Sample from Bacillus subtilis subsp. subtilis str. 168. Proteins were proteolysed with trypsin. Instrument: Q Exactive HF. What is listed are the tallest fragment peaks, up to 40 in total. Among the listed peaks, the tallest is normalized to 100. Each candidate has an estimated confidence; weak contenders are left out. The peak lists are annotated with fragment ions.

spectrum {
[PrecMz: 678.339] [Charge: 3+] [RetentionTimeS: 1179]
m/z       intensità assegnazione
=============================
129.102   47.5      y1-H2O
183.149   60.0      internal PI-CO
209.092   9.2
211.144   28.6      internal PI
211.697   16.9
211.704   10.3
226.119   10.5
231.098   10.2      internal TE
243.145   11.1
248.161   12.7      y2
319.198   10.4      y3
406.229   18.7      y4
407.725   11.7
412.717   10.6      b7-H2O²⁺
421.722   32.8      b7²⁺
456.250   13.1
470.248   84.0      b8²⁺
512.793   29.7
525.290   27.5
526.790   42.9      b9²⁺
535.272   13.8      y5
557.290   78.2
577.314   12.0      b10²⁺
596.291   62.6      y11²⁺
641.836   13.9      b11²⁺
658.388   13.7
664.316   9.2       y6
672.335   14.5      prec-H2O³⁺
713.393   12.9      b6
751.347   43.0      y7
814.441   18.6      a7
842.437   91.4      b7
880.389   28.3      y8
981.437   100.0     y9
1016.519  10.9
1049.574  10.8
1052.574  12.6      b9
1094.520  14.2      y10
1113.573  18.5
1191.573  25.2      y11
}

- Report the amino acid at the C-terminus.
  Lysine [K].

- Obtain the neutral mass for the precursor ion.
  2031.995 Da, which is the difference m/z − 1.00728 multiplied by 3.

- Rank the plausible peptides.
  - IRKDEAEPITESEESATK 99%

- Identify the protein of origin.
  Uncharacterized lipoprotein YdeJ (ydeJ, P96667), residues 56 to 73.